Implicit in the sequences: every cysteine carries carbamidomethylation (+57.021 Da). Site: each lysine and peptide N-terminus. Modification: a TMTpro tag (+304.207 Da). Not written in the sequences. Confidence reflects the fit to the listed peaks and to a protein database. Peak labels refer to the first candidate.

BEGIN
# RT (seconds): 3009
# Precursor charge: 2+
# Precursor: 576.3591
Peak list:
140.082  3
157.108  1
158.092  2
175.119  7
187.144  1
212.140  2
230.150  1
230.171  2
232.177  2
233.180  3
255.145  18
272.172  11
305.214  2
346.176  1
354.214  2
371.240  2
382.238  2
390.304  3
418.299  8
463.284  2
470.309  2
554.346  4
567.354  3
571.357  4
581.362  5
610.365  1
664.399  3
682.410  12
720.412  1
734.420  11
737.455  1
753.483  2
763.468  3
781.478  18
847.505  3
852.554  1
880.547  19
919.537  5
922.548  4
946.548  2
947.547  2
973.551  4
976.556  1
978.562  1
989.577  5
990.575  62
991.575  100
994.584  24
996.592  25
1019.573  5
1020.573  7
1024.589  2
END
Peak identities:
  175.119 y1+
  272.172 y2+
  371.240 y3+
  470.309 y4+
  571.357 y5+
  734.420 y6+
  418.299 b1+
  581.362 b2+
  682.410 b3+
  781.478 b4+
  880.547 b5+
  157.108 y1-H2O+
  158.092 y1-NH3+
  255.145 y2-NH3+
  354.214 y3-NH3+
  664.399 b3-H2O+
  763.468 b4-H2O+
  390.304 a1+
  753.483 a4+
  852.554 a5+
  567.354 precursor-H2O++
  305.214 intact tag
Candidate: LYTVVPR
Probability correct: 0.99
Not ruled out: none found
Modified residues: only the fixed ones; Molecular formula: C48[13C]7H91N11[15N]2O13; Precursor error: +0.1 ppm; Explained intensity: 34%; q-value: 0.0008; Protein match: Isoleucine--tRNA ligase, cytoplasmic (Iars1, Q8BU30); Position in protein: 716-722; Taxon: Mus musculus; Observed mass: 1150.704 Da

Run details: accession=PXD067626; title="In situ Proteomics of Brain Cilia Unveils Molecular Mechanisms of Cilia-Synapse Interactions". Source species: Mus musculus. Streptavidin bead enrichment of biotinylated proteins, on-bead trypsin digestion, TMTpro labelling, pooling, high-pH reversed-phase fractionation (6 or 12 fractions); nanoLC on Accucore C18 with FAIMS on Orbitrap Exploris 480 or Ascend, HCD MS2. Recorded for this sample: extract: streptavidin-enriched biotinylated proteins; fraction: fraction 9. The peptides come from proteins digested with trypsin. Tandem mass spectra were obtained by HCD.